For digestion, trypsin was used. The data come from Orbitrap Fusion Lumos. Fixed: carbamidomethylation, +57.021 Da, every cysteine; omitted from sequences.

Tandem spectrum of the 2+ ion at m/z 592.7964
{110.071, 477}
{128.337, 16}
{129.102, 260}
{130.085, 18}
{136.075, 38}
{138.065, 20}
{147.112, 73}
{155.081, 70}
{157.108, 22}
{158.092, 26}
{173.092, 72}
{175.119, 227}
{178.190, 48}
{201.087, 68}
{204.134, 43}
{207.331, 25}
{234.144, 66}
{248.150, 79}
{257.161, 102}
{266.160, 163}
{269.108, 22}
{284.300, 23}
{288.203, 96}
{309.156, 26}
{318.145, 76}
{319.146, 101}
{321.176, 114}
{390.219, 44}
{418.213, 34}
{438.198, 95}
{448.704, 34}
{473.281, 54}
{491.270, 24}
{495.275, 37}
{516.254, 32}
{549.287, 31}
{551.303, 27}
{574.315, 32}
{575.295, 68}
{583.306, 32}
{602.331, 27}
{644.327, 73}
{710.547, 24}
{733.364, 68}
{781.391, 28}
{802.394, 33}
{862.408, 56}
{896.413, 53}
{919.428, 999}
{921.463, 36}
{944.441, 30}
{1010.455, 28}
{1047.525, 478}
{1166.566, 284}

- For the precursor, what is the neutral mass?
  With 1.00728 as the proton mass, (m/z − 1.00728) × 2 = 1183.578 Da.

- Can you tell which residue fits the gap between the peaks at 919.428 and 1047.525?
  With a residue mass of 128.095, lysine (K) matches the gap of 128.097.

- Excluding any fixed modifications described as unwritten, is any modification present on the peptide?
  No, nothing to report.

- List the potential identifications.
  HKGEMENALR
Confidence in the match: almost certain

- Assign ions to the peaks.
  immonium H 110.071 | y1-H2O 157.108 | y1-NH3 158.092 | y1 175.119 | b2-H2O 248.150 | b2 266.160 | y2 288.203 | y4 473.281 | y5 602.331 | y6 733.364 | y7 862.408 | y8 919.428 | y9 1047.525

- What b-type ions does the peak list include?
  b2.

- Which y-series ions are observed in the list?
  y1, y2, y4, y5, y6, y7, y8 and y9.